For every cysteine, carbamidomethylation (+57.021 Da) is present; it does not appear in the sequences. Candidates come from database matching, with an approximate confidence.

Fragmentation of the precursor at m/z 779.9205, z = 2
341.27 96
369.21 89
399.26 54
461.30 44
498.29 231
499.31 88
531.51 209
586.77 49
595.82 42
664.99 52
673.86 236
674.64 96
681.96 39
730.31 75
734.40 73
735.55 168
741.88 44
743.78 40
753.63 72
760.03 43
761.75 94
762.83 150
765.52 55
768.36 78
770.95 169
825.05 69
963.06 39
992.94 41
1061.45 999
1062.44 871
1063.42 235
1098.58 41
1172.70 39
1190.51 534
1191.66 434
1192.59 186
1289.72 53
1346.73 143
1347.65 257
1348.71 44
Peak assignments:
* 461.30 = y5
* 734.40 = y8
* 1061.45 = y11
* 531.51 = y11²⁺
* 1190.51 = y12
* 595.82 = y12²⁺
* 1289.72 = y13
* 1346.73 = y14
* 673.86 = y14²⁺
* 730.31 = y15²⁺
* 369.21 = b4
* 498.29 = b5
* 1098.58 = b11
* 586.77 = y12-H2O²⁺
* 664.99 = y14-H2O²⁺
* 341.27 = a4
* 770.95 = parent-H2O²⁺
* 499.31 = b5 iso1
* 1191.66 = y12 iso1
Call: VIGVEPTESSVLSGGK
Conf.: 99%
PTMs: none; Calculated monoisotopic mass: 1557.8250 Da; Matched intensity: 57%; Bond coverage: 7 of 15; Protein: Cysteine synthase (KP509_03G091800, A0A8T2V619); Organism: Ceratopteris richardii; Stretches of unproven order: P6-E8, S9-V11, L12-K16

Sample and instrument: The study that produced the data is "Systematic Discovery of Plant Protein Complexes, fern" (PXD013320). Sampled organism(s): Ceratopteris richardii. Experimental condition: run type: fraction series; material: frond extract; extract: native extract, size exclusion chromatography. The proteins had been digested by trypsin. Acquired on Orbitrap Fusion. Low-resolution MS/MS; allow 0.5 m/z on fragment masses.